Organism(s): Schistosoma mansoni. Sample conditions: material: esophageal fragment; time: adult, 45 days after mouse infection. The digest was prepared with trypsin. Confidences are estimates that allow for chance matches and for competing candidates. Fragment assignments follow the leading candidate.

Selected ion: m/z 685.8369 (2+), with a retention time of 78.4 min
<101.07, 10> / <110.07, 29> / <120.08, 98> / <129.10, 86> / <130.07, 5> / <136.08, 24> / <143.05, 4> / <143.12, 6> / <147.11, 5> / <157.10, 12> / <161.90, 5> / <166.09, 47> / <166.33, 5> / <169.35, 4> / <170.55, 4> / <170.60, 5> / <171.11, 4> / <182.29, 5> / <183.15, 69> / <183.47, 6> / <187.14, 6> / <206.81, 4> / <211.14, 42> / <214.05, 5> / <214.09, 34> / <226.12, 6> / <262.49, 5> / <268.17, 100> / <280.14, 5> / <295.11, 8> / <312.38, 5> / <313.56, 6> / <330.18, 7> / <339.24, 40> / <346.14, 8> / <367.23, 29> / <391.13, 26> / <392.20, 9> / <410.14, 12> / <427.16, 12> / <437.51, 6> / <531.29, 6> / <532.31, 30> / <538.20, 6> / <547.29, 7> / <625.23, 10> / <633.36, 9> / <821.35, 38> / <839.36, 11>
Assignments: {"y1+": 166.09, "y5+": 532.31, "y6+": 633.36, "b2+": 295.11, "b3+": 410.14, "b4+": 538.20, "b5+": 625.23, "b7+": 839.36, "b3-CH4SO+": 346.14, "b7-H2O+": 821.35, "int(PLG)": 268.17, "int(PLGV)": 367.23, "int(M[+15.9949]DQ)": 391.13, "Imm-Q": 101.07, "Imm-F": 120.08}
Likeliest peptide: FM[+15.9949]DQSLTPLGVF, probability 99%
PTMs: oxidation on M2 | Molecular formula: C63H95N13O19S | Precursor error: +0.3 ppm | Matched intensity: 48% | Backbone bonds with an ion: 7 of 11 | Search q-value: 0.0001 | Species: Schistosoma mansoni | Neutral mass: 1369.659 Da | Residues the ladder does not order: F1-M2, P8-V11